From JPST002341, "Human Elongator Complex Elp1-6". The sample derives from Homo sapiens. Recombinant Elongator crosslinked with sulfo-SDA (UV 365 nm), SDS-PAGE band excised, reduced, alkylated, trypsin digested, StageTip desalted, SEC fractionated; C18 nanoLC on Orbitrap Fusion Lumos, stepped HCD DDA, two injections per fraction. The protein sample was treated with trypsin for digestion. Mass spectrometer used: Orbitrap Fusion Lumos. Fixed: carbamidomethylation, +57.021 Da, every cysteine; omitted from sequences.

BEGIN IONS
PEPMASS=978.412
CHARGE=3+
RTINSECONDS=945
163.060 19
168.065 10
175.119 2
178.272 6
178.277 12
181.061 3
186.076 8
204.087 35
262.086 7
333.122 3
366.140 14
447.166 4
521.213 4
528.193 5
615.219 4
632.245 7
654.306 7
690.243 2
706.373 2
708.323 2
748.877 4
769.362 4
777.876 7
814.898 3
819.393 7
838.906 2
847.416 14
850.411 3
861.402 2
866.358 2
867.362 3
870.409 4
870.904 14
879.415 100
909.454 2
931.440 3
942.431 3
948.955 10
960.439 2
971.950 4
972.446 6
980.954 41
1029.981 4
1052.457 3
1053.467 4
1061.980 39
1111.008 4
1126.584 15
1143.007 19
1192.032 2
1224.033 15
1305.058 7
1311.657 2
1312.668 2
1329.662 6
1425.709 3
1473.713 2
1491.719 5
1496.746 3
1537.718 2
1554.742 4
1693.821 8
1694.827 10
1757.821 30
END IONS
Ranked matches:
1) NM[Oxidation]ANGQPHSVN[Glycan:HexNAc2Hex6]ITR: good
Chemical formula: C114H189N25O62S
Monoisotopic mass: 2932.2126 Da
Intensity explained: 63%
Protein match: Contactin-associated protein-like 2 (CNTNAP2, Q9UHC6)
Taxon: Homo sapiens
Measured neutral mass: 2932.214 Da
Fragment annotation:
175.12: y1
262.09: b2
333.12: b3
447.17: b4
632.25: b6
866.36: b8
1052.46: b10
615.22: b6-NH3
168.07: ox HexNAc-2H2O
186.08: ox HexNAc-H2O
204.09: ox HexNAc
366.14: ox HexHexNAc
528.19: ox Hex2HexNAc
654.31: Y2(3+)
708.32: Y3(3+)
777.88: Y0(2+)
879.42: Y1(2+)
980.95: Y2(2+)
1061.98: Y3(2+)
1143.01: Y4(2+)
1224.03: Y5(2+)
1554.74: Y0
1757.82: Y1